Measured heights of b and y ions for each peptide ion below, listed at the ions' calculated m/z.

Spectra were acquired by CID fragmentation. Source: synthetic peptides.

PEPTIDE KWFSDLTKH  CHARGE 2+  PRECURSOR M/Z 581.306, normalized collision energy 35
(275.1446 1) b(4)++
(284.1717 1) y(2)
(307.1689 1) y(5)++
(315.1815 4) b(2)
(350.6848 1) y(6)++
(385.2194 2) y(3)
(389.2001 1) b(6)++
(462.2500 4) b(3)
(498.3035 11) y(4)
(503.7715 1) b(8)++
(517.2587 26) y(8)++
(549.2820 3) b(4)
(613.3304 3) y(5)
(664.3090 12) b(5)
(700.3624 10) y(6)
(777.3930 7) b(6)
(847.4308 28) y(7)
(878.4407 18) b(7)
(1006.5356 100) b(8)
(1033.5101 36) y(8)

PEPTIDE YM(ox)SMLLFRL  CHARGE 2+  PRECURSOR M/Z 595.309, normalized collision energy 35
(274.6814 1) y(4)++
(288.2030 15) y(2)
(311.1060 27) b(2)
(331.2234 1) y(5)++
(396.7437 1) y(6)++
(398.1380 7) b(3)
(435.2714 33) y(3)
(440.2597 1) y(7)++
(513.7773 4) y(8)++
(529.1785 4) b(4)
(529.7617 53) b(8)++
(548.3555 35) y(4)
(642.2626 6) b(5)
(661.4396 28) y(5)
(755.3466 8) b(6)
(792.4800 15) y(6)
(879.5121 100) y(7)
(902.4150 6) b(7)
(1026.5475 2) y(8)
(1058.5161 1) b(8)

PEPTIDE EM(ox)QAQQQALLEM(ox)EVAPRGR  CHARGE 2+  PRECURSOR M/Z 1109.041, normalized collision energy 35
(388.2415 2) y(3)
(405.1439 1) b(3)
(485.2943 16) y(4)
(530.7639 1) y(9)++
(556.3314 15) y(5)
(587.3058 2) y(10)++
(604.2396 1) b(5)
(643.8479 4) y(11)++
(655.3998 52) y(6)
(679.3665 10) y(12)++
(732.2981 5) b(6)
(743.3958 3) y(13)++
(807.4250 9) y(14)++
(860.3567 10) b(7)
(931.3938 100) b(8)
(931.4778 100) y(8)
(971.0022 13) y(17)++
(1060.5204 19) y(9)
(1157.5619 13) b(10)
(1173.6045 5) y(10)
(1286.6045 38) b(11)
(1286.6885 38) y(11)
(1357.7256 5) y(12)
(1433.6399 3) b(12)
(1485.7842 4) y(13)
(1562.6825 19) b(13)
(1661.7510 5) b(14)
(1732.7881 8) b(15)
(1741.9014 1) y(15)

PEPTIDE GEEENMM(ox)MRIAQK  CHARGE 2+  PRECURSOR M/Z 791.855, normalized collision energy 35
(275.1714 18) y(2)
(316.1139 6) b(3)
(346.2085 38) y(3)
(445.1565 13) b(4)
(447.2384 5) y(7)++
(459.2926 21) y(4)
(512.7587 9) y(8)++
(559.1995 11) b(5)
(562.7121 30) b(9)++
(569.7802 83) y(9)++
(615.3937 33) y(5)
(619.2542 10) b(10)++
(634.3014 44) y(10)++
(654.7727 16) b(11)++
(690.2399 60) b(6)
(698.8227 99) y(11)++
(718.8020 23) b(12)++
(746.4341 17) y(6)
(763.3440 19) y(12)++
(837.2753 3) b(7)
(893.4695 45) y(7)
(968.3158 10) b(8)
(1024.5100 26) y(8)
(1124.4169 27) b(9)
(1138.5530 17) y(9)
(1237.5010 62) b(10)
(1267.5956 10) y(10)
(1308.5381 100) b(11)
(1396.6382 2) y(11)
(1436.5967 55) b(12)

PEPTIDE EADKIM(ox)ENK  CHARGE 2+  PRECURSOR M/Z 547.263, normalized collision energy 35
(201.0870 15) b(2)
(261.1557 52) y(2)
(316.1139 7) b(3)
(325.6625 5) y(5)++
(352.6678 12) b(6)++
(389.7100 24) y(6)++
(390.1983 24) y(3)
(444.2089 35) b(4)
(482.7420 68) y(8)++
(537.2337 100) y(4)
(557.2930 3) b(5)
(650.3178 32) y(5)
(778.4128 13) y(6)
(833.3710 54) b(7)
(893.4397 9) y(7)
(947.4139 14) b(8)

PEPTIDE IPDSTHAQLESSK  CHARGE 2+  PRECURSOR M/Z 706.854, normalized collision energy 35
(211.1441 1) b(2)
(234.1448 1) y(2)
(321.1768 7) y(3)
(326.1585 2) b(6)++
(326.1711 2) b(3)
(346.1847 1) y(6)++
(413.2031 1) b(4)
(425.7063 1) b(8)++
(450.2195 6) y(4)
(450.2327 6) y(8)++
(482.2484 1) b(9)++
(500.7565 1) y(9)++
(514.2507 1) b(5)
(544.2725 11) y(10)++
(546.7697 1) b(10)++
(563.3035 8) y(5)
(590.2856 1) b(11)++
(601.7860 13) y(11)++
(633.8017 2) b(12)++
(650.3124 100) y(12)++
(691.3621 6) y(6)
(722.3468 2) b(7)
(762.3992 12) y(7)
(850.4053 5) b(8)
(899.4581 12) y(8)
(963.4894 4) b(9)
(1000.5058 4) y(9)
(1087.5378 8) y(10)
(1092.5320 8) b(10)
(1179.5641 2) b(11)
(1202.5648 7) y(11)
(1266.5961 2) b(12)
(1299.6176 2) y(12)